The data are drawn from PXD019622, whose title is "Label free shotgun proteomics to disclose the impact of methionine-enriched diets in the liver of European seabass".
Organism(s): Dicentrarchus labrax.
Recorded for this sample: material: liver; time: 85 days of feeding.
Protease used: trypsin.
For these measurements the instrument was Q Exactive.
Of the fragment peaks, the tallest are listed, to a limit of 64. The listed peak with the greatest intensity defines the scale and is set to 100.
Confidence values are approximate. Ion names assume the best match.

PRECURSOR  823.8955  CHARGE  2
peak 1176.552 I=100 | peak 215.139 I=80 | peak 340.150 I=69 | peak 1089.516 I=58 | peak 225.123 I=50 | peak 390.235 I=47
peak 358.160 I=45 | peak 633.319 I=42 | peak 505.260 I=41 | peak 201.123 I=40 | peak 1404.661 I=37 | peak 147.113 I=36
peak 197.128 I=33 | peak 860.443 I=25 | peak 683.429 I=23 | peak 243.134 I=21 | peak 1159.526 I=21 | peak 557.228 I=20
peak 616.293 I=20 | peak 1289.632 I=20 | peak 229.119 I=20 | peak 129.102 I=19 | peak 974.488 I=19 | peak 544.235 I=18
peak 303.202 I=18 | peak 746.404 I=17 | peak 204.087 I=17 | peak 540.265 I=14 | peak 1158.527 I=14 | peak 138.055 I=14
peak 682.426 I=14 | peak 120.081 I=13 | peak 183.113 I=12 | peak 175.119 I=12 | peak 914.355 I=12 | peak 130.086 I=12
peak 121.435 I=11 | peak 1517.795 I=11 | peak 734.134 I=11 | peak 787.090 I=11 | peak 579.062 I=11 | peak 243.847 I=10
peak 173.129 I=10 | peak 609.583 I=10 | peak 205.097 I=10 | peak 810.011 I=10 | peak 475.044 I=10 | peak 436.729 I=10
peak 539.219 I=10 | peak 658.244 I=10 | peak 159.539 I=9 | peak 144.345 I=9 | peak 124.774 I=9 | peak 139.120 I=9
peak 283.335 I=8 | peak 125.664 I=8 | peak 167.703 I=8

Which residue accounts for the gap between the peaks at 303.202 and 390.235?
A gap of 87.033 fits serine (S), residue mass 87.032.

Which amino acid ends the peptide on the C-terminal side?
Lysine, written K.

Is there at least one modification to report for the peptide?
No reportable modification.

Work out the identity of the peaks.
147.113 y1 +K
303.202 y3 +GV
390.235 y4 +S
505.260 y5 +D
633.319 y6 +Q
746.404 y7 +L
860.443 y8 +N
974.488 y9 +N
1089.516 y10 +D
1176.552 y11 +S
1289.632 y12 +L
1404.661 y13 +D
243.134 b2 +EL
358.160 b3 +D
129.102 y1-H2O
130.086 y1-NH3
616.293 y6-NH3
1158.527 y11-H2O
1159.526 y11-NH3
225.123 b2-H2O
340.150 b3-H2O
540.265 b5-H2O
215.139 a2
173.129 LS-CO internal
183.113 LS-H2O internal
201.123 LS internal
229.119 LD internal

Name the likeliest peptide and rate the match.
1. ELDLSDNNLQDSGVK (almost certain, 99%)

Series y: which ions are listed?
y1, y3, y4, y5, y6, y7, y8, y9, y10, y11, y12 and y13.

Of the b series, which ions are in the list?
b2 and b3.